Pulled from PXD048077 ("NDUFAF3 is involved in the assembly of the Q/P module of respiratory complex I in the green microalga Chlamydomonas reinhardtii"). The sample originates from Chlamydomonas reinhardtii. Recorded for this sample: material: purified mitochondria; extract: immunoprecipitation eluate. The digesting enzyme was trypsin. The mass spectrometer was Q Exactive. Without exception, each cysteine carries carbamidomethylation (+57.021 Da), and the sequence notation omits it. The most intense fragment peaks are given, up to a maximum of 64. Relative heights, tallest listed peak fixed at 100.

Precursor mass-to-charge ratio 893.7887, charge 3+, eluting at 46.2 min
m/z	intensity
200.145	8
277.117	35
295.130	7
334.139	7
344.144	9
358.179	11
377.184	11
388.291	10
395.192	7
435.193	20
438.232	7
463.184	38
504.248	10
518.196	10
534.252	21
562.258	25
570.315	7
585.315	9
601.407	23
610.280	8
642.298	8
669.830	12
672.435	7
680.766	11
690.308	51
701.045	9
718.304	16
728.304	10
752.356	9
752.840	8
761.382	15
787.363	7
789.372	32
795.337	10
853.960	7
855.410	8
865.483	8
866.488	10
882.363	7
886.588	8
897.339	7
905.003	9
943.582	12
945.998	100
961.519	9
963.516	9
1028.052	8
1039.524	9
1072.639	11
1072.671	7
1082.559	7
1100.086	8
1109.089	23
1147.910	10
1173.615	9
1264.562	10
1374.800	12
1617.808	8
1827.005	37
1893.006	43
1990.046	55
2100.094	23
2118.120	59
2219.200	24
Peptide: DAFEVQVPSM(+15.99)GESITEGTIANVLKK
Confidence in the match: almost certain
Elemental formula: C116H191N29O41S | Share of listed intensity explained: 56% | From protein: dihydrolipoyllysine-residue succinyltransferase (CHLRE_07g343700v5, A8ITS8) | Cleavage: one end was not made by the enzyme | Residues whose order the peaks leave open: D1-F3, P8-S9, M10-T15, T18-I19, N21-V22, L23-K25
Peak assignments:
945.998  y18++
2118.120  y20
1990.046  y19
690.308  b6
463.184  b4
277.117  internal FE
789.372  b7
562.258  b5
601.407  y5
2100.094  y20-H2O
1109.089  y21++
534.252  a5
761.382  a7
943.582  y9
1072.639  y10
388.291  y3
504.248  internal FEVQ
1173.615  y22++
886.588  y8
1100.086  y21-H2O++
334.139  b3
672.435  y6
853.960  y16++